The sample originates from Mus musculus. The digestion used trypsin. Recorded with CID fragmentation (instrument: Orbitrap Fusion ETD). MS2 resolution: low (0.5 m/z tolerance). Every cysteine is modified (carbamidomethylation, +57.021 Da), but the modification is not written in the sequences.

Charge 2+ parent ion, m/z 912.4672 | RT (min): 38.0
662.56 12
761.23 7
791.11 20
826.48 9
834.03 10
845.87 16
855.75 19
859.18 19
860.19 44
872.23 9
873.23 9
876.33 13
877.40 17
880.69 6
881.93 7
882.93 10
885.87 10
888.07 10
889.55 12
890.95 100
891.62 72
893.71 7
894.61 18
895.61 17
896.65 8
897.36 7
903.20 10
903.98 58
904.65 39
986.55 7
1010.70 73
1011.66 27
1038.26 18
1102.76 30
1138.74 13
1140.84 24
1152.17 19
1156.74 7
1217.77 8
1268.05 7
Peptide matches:
#1 (carb)-AEAGEGQKPSPAQLELR (confidence 35%)
#2 something unlisted (confidence 65%)
Observed mass: 1822.920 Da
Peaks accounted for: y7+ 826.48, y9+ 1010.70, y10+ 1138.74, y12++ 662.56, y15++ 791.11, y16++ 855.75, y9+ 13C 1011.66